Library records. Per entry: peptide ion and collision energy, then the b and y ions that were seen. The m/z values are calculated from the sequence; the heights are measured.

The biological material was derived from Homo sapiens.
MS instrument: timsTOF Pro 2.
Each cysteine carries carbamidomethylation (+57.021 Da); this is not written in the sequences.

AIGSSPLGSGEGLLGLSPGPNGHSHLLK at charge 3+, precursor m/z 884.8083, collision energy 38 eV
260.197 642 y2
416.214 325 b5
513.267 404 b6
578.815 278 y11^2
622.331 833 y12^2
626.351 436 b7
707.383 785 y14^2
913.500 999 y18^2
1014.037 412 y21^2
1119.105 476 y23^2
1156.622 563 y11
1162.621 389 y24^2
1206.138 444 y25^2
1234.648 484 y26^2
1239.658 206 b14
1243.654 396 y12

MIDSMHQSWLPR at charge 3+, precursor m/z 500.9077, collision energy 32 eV
245.132 735 b2
272.172 637 y2
385.256 274 y3
462.246 813 y7^2
571.282 970 y9^2
571.335 539 y4
628.796 999 y10^2
658.367 588 y5
715.290 225 b6
786.426 500 y6
923.485 754 y7
1054.525 118 y8
1141.557 186 y9
1256.584 108 y10

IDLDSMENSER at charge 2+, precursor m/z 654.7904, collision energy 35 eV
229.118 254 b2
304.162 500 y2
342.202 674 b3
391.194 230 y3
457.229 666 b4
505.237 706 y4
544.261 539 b5
634.279 507 y5
675.302 79 b6
765.320 412 y6
804.344 396 b7
852.352 579 y7
918.387 341 b8
967.379 999 y8
1005.419 238 b9
1080.463 380 y9
1195.490 936 y10

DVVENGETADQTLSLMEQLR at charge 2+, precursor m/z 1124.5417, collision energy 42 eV
314.171 797 b3
416.262 563 y3
443.214 659 b4
545.304 829 y4
557.257 670 b5
614.278 340 b6
676.345 330 y5
743.321 999 b7
789.429 531 y6
844.368 468 b8
876.461 659 y7
915.405 670 b9
1030.432 223 b10
1090.593 340 y9
1158.491 574 b11
1218.651 340 y10
1259.539 340 b12
1372.623 117 b13
1404.715 96 y12